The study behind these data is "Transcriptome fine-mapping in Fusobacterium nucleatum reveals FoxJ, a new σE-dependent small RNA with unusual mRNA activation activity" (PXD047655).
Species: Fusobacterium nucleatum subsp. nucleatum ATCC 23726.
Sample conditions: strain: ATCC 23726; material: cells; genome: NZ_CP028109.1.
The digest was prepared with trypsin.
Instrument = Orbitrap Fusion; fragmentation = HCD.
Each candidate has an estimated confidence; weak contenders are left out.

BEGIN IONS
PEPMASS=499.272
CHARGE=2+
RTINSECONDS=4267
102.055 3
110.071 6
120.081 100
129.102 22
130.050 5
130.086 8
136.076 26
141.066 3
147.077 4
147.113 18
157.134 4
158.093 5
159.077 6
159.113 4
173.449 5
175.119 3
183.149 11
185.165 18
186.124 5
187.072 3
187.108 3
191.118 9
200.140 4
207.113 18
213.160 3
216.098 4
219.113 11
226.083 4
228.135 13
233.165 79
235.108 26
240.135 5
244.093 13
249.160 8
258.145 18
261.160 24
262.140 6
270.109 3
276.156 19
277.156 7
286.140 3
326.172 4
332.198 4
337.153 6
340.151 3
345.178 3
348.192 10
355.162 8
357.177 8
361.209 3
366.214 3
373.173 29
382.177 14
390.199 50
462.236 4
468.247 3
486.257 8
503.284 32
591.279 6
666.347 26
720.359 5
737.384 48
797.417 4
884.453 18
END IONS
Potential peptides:
- IFAYLNEK | very strong, 99%
Elemental formula: C48H72N10O13
Monoisotopic mass: 996.5280 Da
Bond coverage: 7 of 7
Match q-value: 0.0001
Protein: POTRA domain protein, FtsQ-type (HMPREF0397_0493, D5RBA8)
Precursor neutral mass: 996.529 Da
Identified fragments:
m/z 102.055: Imm-E
m/z 120.081: Imm-F
m/z 129.102: y_1-H2O
m/z 130.086: y_1-NH3
m/z 136.076: Imm-Y
m/z 147.113: y_1
m/z 191.118: internal FA-CO
m/z 200.140: internal LN-CO
m/z 207.113: internal AY-CO
m/z 216.098: internal NE-CO
m/z 219.113: internal FA
m/z 226.083: internal NE-H2O
m/z 228.135: internal LN
m/z 233.165: a_2
m/z 235.108: internal AY
m/z 244.093: internal NE
m/z 249.160: internal YL-CO
m/z 258.145: y_2-H2O
m/z 261.160: b_2
m/z 276.156: y_2
m/z 277.156: internal YL
m/z 332.198: b_3
m/z 348.192: internal AYL
m/z 357.177: internal LNE
m/z 373.173: y_3-NH3
m/z 382.177: internal FAY
m/z 390.199: y_3
m/z 462.236: internal AYLN
m/z 486.257: y_4-NH3
m/z 503.284: y_4
m/z 666.347: y_5
m/z 720.359: y_6-NH3
m/z 737.384: y_6
m/z 884.453: y_7